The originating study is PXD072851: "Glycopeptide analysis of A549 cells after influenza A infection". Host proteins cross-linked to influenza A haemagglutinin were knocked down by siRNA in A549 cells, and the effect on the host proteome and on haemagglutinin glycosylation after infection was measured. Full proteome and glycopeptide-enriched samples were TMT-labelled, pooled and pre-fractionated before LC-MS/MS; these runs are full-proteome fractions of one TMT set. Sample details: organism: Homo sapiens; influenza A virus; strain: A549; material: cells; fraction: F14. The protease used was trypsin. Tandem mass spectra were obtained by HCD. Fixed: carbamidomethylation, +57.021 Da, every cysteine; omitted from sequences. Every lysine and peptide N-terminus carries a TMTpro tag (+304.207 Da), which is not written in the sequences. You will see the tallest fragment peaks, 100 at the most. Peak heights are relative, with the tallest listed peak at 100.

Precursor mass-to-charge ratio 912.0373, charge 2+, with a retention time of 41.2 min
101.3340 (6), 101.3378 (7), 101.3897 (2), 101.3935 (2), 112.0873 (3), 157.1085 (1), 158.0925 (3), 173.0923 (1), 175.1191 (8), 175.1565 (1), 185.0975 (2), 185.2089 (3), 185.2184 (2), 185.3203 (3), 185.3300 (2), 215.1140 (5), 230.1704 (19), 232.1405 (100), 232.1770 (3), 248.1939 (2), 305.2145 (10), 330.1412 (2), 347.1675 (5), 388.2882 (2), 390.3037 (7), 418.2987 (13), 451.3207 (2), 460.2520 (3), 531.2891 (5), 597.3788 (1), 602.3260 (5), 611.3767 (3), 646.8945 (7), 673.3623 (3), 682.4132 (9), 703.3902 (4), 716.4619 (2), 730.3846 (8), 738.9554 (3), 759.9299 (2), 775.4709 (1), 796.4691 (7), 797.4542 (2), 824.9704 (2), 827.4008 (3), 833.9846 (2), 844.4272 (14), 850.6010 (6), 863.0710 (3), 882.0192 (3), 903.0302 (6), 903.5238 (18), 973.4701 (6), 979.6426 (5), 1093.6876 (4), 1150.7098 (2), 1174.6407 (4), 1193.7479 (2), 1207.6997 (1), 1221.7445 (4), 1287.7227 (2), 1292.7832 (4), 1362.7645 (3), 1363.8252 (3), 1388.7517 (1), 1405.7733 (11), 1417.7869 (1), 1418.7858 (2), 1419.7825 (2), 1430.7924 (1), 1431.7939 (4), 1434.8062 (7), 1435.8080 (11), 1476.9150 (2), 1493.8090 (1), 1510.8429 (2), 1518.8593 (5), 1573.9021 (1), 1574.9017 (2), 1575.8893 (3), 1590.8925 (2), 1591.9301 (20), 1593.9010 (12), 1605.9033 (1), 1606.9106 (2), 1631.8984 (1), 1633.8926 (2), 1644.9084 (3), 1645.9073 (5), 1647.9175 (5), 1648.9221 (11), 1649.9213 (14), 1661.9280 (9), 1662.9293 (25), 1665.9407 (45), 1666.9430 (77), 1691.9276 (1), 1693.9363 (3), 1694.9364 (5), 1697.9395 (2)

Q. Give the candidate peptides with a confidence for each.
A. IKENGAAALDGR
Estimated confidence: near certain

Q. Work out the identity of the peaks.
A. y1 +R at 175.1191 | y2 +G at 232.1405 | y3 +D at 347.1675 | y4 +L at 460.2520 | y5 +A at 531.2891 | y6 +A at 602.3260 | y7 +A at 673.3623 | y8 +G at 730.3846 | y9 +N at 844.4272 | y10 +E at 973.4701 | y11 +K at 1405.7733 | y11++ at 703.3902 | b1 +I at 418.2987 | b2 +K at 850.6010 | b3 +E at 979.6426 | b4 +N at 1093.6876 | b5 +G at 1150.7098 | b6 +A at 1221.7445 | b6++ at 611.3767 | b7 +A at 1292.7832 | b7++ at 646.8945 | b8 +A at 1363.8252 | b8++ at 682.4132 | b9 +L at 1476.9150 | b9++ at 738.9554 | b10 +D at 1591.9301 | b10++ at 796.4691 | y1-H2O at 157.1085 | y1-NH3 at 158.0925 | y2-NH3 at 215.1140 | y3-NH3 at 330.1412 | y9-NH3 at 827.4008 | y11-NH3 at 1388.7517 | b10-NH3 at 1574.9017 | a1 at 390.3037 | a6 at 1193.7479 | precursor-H2O++ at 903.0302 | precursor-NH3++ at 903.5238 | imm R-NH3 at 112.0873 | cleaved tag at 305.2145

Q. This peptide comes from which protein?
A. Synaptojanin-2-binding protein (SYNJ2BP, P57105, Homo sapiens), residues 47 to 58.

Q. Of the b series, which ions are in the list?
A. b1, b2, b3, b4, b5, b6, b7, b8, b9 and b10.